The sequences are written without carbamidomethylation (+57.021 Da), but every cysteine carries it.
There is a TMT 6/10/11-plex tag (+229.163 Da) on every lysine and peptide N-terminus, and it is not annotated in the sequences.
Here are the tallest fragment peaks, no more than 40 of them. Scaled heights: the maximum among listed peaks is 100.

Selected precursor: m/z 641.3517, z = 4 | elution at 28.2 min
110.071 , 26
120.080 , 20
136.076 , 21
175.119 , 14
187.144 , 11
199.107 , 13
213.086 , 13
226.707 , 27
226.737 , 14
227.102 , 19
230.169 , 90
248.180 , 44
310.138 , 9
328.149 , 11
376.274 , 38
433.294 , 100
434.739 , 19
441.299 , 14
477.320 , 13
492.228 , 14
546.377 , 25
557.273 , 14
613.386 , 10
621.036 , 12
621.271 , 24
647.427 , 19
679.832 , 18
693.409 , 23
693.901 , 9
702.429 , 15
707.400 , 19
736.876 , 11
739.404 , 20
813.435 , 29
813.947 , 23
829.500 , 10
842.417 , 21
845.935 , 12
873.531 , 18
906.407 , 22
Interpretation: M(+15.99)DEIGDITKPDPETLGK [very strong]
Modified residues: oxidation on M1
Intensity explained: 48%
Cleavages seen: 9 of 16
Precursor neutral mass: 2561.378 Da
Residues the ladder does not order: M1-D2, I4-D6, I7-K9, P10-D11, P12-E13
Ion assignments: 230.169 whole tag, 310.138 internal-PDP, 328.149 internal-PET, 376.274 y_1, 433.294 y_2, 492.228 b_2, 546.377 y_3, 557.273 b_3-CH4SO, 621.271 b_3, 647.427 y_4, 739.404 b_9(2+), 842.417 b_6-CH4SO, 873.531 y_6, 906.407 b_6

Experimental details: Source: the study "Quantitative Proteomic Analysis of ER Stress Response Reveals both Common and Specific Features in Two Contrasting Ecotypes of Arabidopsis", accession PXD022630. Species sampled: Arabidopsis thaliana. Experimental condition: material: whole seedlings. The protease here was trypsin. Fragmentation was carried out by HCD, with Q Exactive as the instrument.